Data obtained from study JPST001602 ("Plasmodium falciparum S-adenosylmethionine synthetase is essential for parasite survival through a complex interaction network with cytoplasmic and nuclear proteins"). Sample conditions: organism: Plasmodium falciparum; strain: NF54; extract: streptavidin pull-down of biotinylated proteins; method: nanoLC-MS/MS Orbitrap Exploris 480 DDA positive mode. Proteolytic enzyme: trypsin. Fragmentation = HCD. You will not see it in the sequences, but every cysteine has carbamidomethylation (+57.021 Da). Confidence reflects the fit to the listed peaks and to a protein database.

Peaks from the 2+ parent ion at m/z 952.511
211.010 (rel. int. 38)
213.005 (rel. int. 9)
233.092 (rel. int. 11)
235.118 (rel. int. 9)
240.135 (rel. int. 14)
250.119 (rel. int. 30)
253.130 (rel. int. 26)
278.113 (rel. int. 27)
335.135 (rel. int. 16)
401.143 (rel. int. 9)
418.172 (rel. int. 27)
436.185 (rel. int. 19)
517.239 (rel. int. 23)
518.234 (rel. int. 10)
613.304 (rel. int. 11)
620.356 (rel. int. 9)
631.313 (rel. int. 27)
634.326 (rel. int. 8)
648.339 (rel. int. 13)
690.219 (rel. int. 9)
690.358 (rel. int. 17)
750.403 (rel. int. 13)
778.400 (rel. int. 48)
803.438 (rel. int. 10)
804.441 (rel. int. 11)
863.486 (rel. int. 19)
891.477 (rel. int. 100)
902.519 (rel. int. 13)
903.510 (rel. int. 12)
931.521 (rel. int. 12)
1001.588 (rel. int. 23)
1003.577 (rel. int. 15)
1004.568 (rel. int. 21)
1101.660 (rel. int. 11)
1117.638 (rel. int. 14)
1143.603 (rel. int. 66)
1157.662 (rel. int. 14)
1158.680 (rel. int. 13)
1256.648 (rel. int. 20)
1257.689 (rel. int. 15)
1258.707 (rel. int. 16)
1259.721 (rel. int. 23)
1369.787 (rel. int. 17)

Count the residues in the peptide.
Residues: 17.

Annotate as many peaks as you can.
253.130 y2 +PH, 931.521 y8, 1143.603 y10 +PD, 278.113 b2 +NY, 335.135 b3 +G, 436.185 b4 +T, 648.339 b6 +VL, 235.118 y2-H2O, 418.172 b4-H2O, 517.239 b5-H2O, 631.313 b6-NH3, 250.119 a2

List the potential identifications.
NYGTVLIPDALLMHLPH
Assignment confidence: almost certain

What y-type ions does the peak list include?
y2, y8 and y10.